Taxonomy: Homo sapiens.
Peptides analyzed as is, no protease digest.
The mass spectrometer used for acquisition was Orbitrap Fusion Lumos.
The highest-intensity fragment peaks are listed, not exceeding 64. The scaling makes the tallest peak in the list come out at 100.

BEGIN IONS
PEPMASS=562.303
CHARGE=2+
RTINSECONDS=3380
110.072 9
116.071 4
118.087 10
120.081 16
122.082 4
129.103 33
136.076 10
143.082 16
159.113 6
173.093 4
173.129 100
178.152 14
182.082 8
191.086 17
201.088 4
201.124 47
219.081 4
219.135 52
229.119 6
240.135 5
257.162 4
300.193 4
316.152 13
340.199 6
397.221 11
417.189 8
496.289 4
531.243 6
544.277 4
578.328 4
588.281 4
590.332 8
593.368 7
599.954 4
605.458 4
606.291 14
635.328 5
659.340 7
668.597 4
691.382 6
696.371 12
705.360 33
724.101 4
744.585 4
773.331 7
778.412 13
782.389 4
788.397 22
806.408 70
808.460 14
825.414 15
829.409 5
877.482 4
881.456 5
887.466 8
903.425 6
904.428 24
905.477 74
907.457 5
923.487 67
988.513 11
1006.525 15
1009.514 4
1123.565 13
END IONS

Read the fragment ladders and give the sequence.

Converting the precursor at m/z 562.303 (2+) to neutral mass gives 1122.591 Da.

With water plus a proton (19.018) as the starting point, the y ladder from the C-terminus reads:
y1 118.087: +99.069 = V
y2 219.135: +101.048 = T
y ion 593.368: +374.233 = an unresolved gap
y ion 808.460: +215.092 = a gap (could be N + T, or Q + S, in either order)
y ion 923.487: +115.027 = D
Whole peptide (MH+) minus the last y ion: 200.11 = a gap (could be L/I + S, or T + V, in either order)

Beginning at a proton (1.007), read the b ions from the N-terminus:
b2 201.124: +200.117 = a gap (could be L/I + S, or T + V, in either order)
b3 316.152: +115.028 = D
b5 531.243: +215.091 = a gap (could be N + T, or Q + S, in either order)
b6 659.340: +128.097 = K
b7 806.408: +147.068 = F
b8 905.477: +99.069 = V
b9 1006.525: +101.048 = T
Mass difference, last b ion to MH+ minus H2O: 99.06 = V

Putting the steps together: [200.117 Da]D[215.091 Da]KFVTV. This is not a full sequence.

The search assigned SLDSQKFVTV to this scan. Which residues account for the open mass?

200.117 = SL (calculated 200.116)
215.091 = SQ (calculated 215.091)
Its calculated mass is 1122.592 Da, and the precursor gives 1122.591.

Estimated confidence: very strong
Explained peaks: 118.087 is y1 | 120.081 is Imm-F | 173.129 is a2 | 201.124 is b2 | 219.135 is y2 | 229.119 is int LD | 257.162 is int QK | 300.193 is y3-H2O | 316.152 is b3 | 531.243 is b5 | 593.368 is y5 | 659.340 is b6 | 778.412 is a7 | 788.397 is b7-H2O | 806.408 is b7 | 808.460 is y7 | 877.482 is a8 | 887.466 is b8-H2O | 905.477 is b8 | 923.487 is y8 | 988.513 is b9-H2O | 1006.525 is b9